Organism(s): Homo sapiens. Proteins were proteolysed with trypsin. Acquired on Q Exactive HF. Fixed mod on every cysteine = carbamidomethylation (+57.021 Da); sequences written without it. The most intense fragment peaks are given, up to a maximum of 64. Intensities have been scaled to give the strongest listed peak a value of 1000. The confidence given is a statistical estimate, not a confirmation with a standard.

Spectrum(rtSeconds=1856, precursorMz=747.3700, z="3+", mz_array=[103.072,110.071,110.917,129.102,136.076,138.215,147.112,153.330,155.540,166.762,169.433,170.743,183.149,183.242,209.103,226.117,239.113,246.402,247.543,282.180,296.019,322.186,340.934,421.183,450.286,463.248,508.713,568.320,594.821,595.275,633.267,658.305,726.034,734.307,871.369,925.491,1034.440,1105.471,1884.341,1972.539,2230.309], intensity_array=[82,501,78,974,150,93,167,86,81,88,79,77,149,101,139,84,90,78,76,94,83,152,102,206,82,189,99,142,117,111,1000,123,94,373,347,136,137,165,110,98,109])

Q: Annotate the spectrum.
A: [(147.11, "y1"), (421.18, "y3"), (633.27, "y5"), (734.31, "y6"), (871.37, "y7"), (1034.44, "y8"), (1105.47, "y9"), (658.31, "y11²⁺"), (450.29, "b4"), (925.49, "b8"), (463.25, "b8²⁺"), (568.32, "b10²⁺"), (129.10, "y1-H2O"), (508.71, "y8-H2O²⁺"), (594.82, "b11-H2O²⁺"), (726.03, "prec-CH4SO³⁺"), (209.10, "int AH"), (226.12, "int QP"), (239.11, "int HT"), (282.18, "int PLA"), (322.19, "int AHL"), (110.07, "imm(H)"), (136.08, "imm(Y)")]

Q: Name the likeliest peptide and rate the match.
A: {"LKAHLM[+15.9949]SQPLAYHTPDCNK": "near certain, 99%"}

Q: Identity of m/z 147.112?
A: Assignment for m/z 147.112: y1, i.e. the last residue (K), charge 1+.

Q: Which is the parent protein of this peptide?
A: Betaine--homocysteine S-methyltransferase 1 (BHMT, Q93088), residues 240 to 258.

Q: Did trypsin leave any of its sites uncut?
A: 1 missed, following K2.